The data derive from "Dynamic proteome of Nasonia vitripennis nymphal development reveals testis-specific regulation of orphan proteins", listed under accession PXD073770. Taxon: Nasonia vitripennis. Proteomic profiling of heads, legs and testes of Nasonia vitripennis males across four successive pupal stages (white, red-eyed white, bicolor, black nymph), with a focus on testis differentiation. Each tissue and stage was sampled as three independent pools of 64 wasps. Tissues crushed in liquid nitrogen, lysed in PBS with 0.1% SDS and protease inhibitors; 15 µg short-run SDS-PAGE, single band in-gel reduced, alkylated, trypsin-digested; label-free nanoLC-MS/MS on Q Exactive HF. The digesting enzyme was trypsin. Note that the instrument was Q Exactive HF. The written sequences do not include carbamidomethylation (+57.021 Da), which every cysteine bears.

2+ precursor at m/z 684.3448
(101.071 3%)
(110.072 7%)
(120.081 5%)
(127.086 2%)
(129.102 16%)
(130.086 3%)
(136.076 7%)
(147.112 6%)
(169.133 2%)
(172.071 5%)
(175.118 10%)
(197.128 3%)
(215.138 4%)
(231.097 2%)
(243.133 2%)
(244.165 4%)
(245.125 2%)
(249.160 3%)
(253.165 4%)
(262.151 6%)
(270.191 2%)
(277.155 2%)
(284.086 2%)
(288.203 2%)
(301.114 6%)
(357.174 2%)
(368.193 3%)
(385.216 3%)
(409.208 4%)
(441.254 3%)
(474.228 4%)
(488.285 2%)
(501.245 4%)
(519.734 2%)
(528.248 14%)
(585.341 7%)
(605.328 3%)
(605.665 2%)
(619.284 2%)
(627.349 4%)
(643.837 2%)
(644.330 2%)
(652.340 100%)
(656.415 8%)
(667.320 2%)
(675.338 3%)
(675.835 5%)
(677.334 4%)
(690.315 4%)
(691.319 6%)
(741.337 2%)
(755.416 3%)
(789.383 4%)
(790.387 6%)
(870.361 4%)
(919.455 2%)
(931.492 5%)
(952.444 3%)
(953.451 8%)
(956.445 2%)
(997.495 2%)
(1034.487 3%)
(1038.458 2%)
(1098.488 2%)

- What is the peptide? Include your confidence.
  LRDLEQGFM[Oxidation]SR 0.90

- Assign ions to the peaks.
  652.340,precursor-CH4SO++
175.118,y1
262.151,y2
675.835,precursor-NH3++
120.081,imm F
677.334,y6-CH4SO
627.349,b5
870.361,y7
253.165,b2-NH3
1034.487,y9-CH4SO
755.416,b6
101.071,imm Q
675.338,precursor-H2O++
368.193,b3-NH3
385.216,b3
245.125,y2-NH3
741.337,y6
619.284,y10-NH3++
270.191,b2
1098.488,y9
Probable second peptide in the scan: GNELYVANAGDSR, 2+, precursor 683.32. Ions: b2 172.071, b3 301.114, y7 690.315, y8 789.383, y9 952.444